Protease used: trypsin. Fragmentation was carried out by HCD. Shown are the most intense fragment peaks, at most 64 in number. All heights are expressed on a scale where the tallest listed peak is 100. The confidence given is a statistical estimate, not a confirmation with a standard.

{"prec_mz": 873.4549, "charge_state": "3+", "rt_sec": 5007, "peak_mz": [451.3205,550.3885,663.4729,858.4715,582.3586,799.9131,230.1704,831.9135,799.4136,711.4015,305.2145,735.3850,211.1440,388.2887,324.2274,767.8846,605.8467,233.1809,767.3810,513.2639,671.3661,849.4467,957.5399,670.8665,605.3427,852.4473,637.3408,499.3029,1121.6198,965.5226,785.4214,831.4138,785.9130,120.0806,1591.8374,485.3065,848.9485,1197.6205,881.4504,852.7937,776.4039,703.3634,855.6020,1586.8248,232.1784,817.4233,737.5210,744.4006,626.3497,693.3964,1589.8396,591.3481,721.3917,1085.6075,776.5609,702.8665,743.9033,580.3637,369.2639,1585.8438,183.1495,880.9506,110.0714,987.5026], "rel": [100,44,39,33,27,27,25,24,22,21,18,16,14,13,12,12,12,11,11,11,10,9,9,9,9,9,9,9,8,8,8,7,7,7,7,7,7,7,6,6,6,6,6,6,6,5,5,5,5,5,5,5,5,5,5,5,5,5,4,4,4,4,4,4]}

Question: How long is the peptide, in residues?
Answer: Residue count: 13.

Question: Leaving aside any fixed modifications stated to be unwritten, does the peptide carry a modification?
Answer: Yes, it bears a TMTpro tag on the N-terminus, a TMTpro tag on K1, oxidation on M4 and a TMTpro tag on K13.

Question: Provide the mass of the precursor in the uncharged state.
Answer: The neutral mass is 2617.343 Da, from (m/z − 1.00728) × 3.

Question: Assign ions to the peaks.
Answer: 120.0806 immonium F, 305.2145 cleaved tag, 369.2639 b1 2+, 451.3205 y1, 499.3029 b3 2+, 582.3586 y2, 637.3408 b5 2+, 693.3964 y3-H2O, 702.8665 b6 2+, 703.3634 b6 2+ isotope, 711.4015 y3, 737.5210 b1, 767.3810 b7 2+, 767.8846 b7 2+ isotope, 831.4138 b8 2+, 858.4715 y4, 880.9506 b9 2+, 881.4504 b9 2+ isotope, 957.5399 y5, 1085.6075 y6, 1197.6205 y7-NH3

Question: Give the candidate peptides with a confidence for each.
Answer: [+304.2071]-K[+304.2071]MEM[+15.9949]EMEQVFEMK[+304.2071]
Conf.: 90%
Next best: [+304.2071]-K[+304.2071]MEMEM[+15.9949]EQVFEMK[+304.2071] (confidence 5%)

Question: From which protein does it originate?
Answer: Septin-7 (SEPTIN7, Q16181), residues 352 to 364.

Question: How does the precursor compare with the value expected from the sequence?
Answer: theoretical_mz=873.4555; error=-0.6 ppm.

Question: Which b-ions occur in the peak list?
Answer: b1, b3, b5, b6, b7, b8 and b9.